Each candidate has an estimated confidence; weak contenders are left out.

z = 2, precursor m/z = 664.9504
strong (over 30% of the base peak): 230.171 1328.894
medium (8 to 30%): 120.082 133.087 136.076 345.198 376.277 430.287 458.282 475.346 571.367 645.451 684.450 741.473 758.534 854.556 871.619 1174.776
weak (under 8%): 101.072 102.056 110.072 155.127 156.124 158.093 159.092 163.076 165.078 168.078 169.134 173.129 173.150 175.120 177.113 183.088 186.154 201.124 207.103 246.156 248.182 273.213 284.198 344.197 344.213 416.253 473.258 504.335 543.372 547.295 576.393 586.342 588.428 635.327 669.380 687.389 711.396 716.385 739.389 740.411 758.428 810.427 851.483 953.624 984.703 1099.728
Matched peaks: {"230.171": "whole tag", "284.198": "int. LAV", "376.277": "y1", "430.287": "a2", "458.282": "b2", "475.346": "y2", "543.372": "a3", "571.367": "b3", "645.451": "y4", "684.450": "b4", "758.534": "y5", "854.556": "b6", "871.619": "y6", "953.624": "b7", "1328.894": "precursor"}
Matches:
#1 [+229.1629]-LDLLAVVK[+229.1629], leaning, 75%
#2 [+229.1629]-DLLLAVVK[+229.1629], doubtful, 20%
Two adjacent residues could be the other way round.

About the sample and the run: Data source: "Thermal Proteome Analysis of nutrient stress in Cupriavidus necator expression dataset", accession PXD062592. organism=Cupriavidus necator H16. Conditions of this sample: strain: H16; material: cells. enzyme=trypsin. Source instrument: Q Exactive. Multiply charged fragments may be listed at their singly charged m/z, since the data were charge-deconvoluted.